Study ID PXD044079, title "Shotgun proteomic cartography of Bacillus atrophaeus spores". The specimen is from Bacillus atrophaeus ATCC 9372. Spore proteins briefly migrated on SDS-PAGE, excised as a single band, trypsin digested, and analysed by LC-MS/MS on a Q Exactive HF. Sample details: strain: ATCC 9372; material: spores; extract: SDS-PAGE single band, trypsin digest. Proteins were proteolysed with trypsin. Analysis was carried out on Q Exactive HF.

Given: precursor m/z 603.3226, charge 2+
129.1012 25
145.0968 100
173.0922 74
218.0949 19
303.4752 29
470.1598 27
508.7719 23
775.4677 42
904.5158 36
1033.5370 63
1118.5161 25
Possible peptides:
1. TAEETTNLKAK [90%]
Formula: C50H88N14O20
Theoretical neutral mass: 1204.6299 Da
Precursor error: +0.6 ppm
Matched intensity: 78%
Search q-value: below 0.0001
Protein: Electron carrier protein (BATR1942_02915, A0ABN3Z7X8)
Location: 111-121
Annotated peaks: 775.4677 y7, 904.5158 y8, 1033.5370 y9, 173.0922 b2, 129.1012 y1-H2O, 508.7719 y9-NH3++, 145.0968 a2